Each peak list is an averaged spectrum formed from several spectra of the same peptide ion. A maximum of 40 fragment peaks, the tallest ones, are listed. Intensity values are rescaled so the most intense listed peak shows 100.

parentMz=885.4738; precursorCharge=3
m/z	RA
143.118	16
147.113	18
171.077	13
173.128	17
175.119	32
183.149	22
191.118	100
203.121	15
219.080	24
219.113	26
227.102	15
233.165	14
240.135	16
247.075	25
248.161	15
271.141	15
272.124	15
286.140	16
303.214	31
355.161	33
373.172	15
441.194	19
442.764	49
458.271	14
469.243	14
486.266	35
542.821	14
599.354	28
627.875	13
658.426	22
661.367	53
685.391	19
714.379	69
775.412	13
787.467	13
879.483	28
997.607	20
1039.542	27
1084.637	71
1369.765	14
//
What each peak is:
175.119,y1
303.214,y2
658.426,y5
787.467,y6
442.764,y7(2+)
997.607,y8
1084.637,y9
542.821,y9(2+)
627.875,y11(2+)
1369.765,y12
685.391,y12(2+)
486.266,b5
599.354,b6
714.379,b7
1039.542,b10
469.243,b5-NH3
458.271,a5
227.102,int(PE)
271.141,int(GNV)
272.124,int(VDG)
286.140,int(DGI)
373.172,int(DGIS)
441.194,int(DPLD)
Peptide matches:
1) SKGNVIDPLDM[+15.9949]VDGISLPELLEKR	very high, 99%
Mods: oxidation on M11
Calculated monoisotopic mass: 2653.3997 Da
Explained intensity: 56%
Cleavages seen: 13 of 23
Source protein: Valine--tRNA ligase (valS, P07118)
Taxon: Escherichia coli
Stretches of unproven order: S1-V5, P8-D10, M11-V12, G14-I15, L20-E22

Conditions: organism=Escherichia coli. Tandem mass spectra were obtained by HCD.